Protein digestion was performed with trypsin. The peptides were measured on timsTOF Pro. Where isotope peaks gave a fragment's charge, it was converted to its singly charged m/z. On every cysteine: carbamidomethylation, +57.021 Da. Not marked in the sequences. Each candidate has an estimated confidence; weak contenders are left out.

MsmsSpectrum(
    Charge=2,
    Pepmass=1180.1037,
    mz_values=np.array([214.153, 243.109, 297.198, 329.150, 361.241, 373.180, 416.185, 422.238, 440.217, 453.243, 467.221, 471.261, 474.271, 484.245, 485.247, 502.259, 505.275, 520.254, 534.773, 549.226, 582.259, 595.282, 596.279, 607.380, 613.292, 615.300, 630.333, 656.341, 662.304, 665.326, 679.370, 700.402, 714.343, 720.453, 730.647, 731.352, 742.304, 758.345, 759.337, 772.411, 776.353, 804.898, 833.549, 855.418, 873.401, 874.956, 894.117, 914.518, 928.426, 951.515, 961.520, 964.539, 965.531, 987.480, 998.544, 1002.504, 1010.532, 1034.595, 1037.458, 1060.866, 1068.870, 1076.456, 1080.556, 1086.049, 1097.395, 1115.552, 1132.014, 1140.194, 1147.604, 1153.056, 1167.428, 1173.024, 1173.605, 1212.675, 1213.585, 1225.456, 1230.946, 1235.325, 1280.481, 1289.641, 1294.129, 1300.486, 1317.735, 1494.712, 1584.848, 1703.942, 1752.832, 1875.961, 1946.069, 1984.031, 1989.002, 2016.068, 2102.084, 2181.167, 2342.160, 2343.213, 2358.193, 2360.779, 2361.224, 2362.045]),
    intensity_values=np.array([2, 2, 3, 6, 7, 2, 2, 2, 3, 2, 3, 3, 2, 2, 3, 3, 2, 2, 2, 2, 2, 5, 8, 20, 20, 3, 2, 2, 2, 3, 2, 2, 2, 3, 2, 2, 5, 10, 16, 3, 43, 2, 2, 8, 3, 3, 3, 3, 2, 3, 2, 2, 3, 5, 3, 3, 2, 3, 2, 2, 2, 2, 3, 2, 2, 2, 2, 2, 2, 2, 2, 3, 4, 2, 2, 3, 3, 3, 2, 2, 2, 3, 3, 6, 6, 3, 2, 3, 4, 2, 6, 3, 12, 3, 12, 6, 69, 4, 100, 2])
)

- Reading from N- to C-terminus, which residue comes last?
  Lysine (K).

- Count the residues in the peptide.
  Peptide length = 19 residues.

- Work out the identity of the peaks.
  361.241 [y3], 467.221 [b4-H2O], 484.245 [int QLNQ], 595.282 [b5-H2O], 607.380 [y5], 613.292 [b5], 720.453 [y6], 758.345 [b6-H2O], 759.337 [b6-NH3], 776.353 [b6], 833.549 [y7], 873.401 [b7], 1752.832 [b14], 1989.002 [y16], 2102.084 [y17]

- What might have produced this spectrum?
  EQLNQYPDFNNYLIFVLTK [99%]

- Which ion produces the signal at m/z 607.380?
  For m/z 607.380, the assignment is y5: the last 5 residues (FVLTK), charge 1+.